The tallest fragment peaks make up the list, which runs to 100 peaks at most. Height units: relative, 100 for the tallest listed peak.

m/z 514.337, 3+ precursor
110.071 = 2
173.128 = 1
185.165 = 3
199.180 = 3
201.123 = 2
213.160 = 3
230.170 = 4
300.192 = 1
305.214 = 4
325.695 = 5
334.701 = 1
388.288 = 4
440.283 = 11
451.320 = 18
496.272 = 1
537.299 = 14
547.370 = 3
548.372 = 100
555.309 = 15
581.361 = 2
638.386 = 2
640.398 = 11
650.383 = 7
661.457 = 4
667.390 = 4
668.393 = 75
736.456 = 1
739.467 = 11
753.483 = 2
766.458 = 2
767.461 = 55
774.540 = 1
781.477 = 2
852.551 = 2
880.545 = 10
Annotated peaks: y2 at 548.372, b3 at 668.393, b4 at 767.461, y1 at 451.320, b2 at 555.309, b2-H2O at 537.299, a1 at 440.283, a3 at 640.398, a4 at 739.467, b5 at 880.545, b3-H2O at 650.383, cleaved tag at 305.214, y3 at 661.457, internal LV-CO at 185.165, internal LV at 213.160, a5 at 852.551, internal SL at 201.123, internal SLV at 300.192, internal SL-CO at 173.128, y4 at 774.540
Ranking:
  (tmtpro)-YSLVIIPK(tmtpro)	99%
Mods: a TMTpro tag on the N-terminus and a TMTpro tag on K8
Formula: C62[13C]14H127N11[15N]4O17
Bond coverage: 6 of 7
Species: Rattus norvegicus
Measured neutral mass: 1539.989 Da
Order not shown by the fragments: Y1-S2

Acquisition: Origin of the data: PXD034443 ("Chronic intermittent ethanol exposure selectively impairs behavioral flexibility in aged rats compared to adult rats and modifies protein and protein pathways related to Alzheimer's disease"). Material from Rattus norvegicus was analysed. The peptides result from digestion with trypsin. The peptides were measured on Q Exactive HF.